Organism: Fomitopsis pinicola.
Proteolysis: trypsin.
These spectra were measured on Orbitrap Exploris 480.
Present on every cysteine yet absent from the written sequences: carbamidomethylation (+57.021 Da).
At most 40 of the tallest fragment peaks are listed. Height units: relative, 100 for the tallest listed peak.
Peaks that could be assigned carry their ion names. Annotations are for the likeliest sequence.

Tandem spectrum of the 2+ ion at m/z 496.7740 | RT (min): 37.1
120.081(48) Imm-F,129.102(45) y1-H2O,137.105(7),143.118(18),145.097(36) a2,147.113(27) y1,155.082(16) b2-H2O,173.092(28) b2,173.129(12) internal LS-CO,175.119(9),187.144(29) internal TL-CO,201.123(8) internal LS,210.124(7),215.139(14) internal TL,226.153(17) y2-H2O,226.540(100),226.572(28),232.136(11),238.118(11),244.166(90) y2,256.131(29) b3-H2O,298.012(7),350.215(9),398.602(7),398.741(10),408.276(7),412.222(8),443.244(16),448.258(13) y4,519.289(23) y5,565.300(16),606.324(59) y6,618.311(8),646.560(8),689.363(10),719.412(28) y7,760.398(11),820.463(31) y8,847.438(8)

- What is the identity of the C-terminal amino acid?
  Lysine (K)

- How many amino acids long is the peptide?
  10 residues in total.

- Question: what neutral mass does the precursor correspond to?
  It is 991.533 Da, since (m/z − 1.00728) × 2 gives that value.

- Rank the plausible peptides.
  ATTLSAGFPK [confident, 99%]

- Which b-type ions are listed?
  b2.